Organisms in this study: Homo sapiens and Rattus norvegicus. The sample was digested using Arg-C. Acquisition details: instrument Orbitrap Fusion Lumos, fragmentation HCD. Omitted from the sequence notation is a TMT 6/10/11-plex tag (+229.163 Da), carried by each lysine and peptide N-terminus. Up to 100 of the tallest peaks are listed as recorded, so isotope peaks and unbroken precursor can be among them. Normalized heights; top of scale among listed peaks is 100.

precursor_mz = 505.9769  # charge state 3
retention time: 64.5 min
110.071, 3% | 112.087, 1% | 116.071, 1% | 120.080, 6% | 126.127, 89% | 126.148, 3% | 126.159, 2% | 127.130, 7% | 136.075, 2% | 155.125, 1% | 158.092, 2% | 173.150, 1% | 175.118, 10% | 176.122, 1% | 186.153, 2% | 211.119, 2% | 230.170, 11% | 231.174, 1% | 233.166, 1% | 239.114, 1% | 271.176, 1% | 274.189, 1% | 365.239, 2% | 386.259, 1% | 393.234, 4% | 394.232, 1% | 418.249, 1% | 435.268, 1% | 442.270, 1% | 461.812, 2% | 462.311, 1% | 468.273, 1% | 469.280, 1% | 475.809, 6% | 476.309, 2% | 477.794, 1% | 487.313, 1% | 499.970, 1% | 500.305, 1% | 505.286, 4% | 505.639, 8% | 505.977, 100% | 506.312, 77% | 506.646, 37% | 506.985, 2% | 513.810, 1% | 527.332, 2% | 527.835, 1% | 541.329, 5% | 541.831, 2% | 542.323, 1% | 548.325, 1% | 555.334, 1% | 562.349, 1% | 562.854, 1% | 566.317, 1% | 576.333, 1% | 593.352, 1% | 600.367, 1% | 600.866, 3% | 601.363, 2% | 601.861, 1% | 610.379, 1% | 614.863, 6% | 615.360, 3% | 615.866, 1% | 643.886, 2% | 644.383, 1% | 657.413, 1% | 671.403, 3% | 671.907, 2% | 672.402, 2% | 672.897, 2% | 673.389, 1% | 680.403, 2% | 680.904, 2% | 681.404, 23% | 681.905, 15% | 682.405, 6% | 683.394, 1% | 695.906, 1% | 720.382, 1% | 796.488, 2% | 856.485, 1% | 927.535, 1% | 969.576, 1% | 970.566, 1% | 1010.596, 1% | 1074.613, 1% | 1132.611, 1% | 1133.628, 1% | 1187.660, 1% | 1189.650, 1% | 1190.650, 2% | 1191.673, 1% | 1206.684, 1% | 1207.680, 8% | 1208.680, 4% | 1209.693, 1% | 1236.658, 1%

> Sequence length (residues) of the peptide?
The peptide is 8 residues long.

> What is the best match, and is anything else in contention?
YISKMFLR (0.99)

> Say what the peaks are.
505.98 precursor³⁺, 126.13 reporter ion, 506.31 precursor³⁺ 13C, 506.65 precursor³⁺ 13C2, 230.17 whole tag, 175.12 y1, 127.13 reporter ion, 475.81 b4²⁺, 120.08 Imm-F, 614.86 b6²⁺, 541.33 b5²⁺, 393.23 b1, 615.36 b6²⁺ 13C, 671.40 b7²⁺, 506.99 precursor³⁺ 13C3, 136.08 Imm-Y, 541.83 b5²⁺ 13C, 476.31 b4²⁺ 13C, 158.09 y1-NH3, 671.91 b7²⁺ 13C, 365.24 a1, 562.35 y7²⁺, 615.87 b6²⁺ 13C2, 593.35 b3, 566.32 y4, 271.18 y2-NH3, 562.85 y7²⁺ 13C, 231.17 whole tag 13C, 176.12 y1 13C, 500.31 precursor-NH3³⁺, 418.25 y3-NH3, 435.27 y3, 1010.60 y6, 499.97 precursor-H2O³⁺, 112.09 Imm-R-NH3

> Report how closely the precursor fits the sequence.
The m/z calculates to 505.9756, so the error is +2.6 ppm.

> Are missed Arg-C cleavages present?
There are none.

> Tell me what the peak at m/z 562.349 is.
What appears at m/z 562.349 is y7²⁺, namely the last 7 residues (ISKMFLR), charge 2+.

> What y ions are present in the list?
y1, y3, y4, y6 and y7.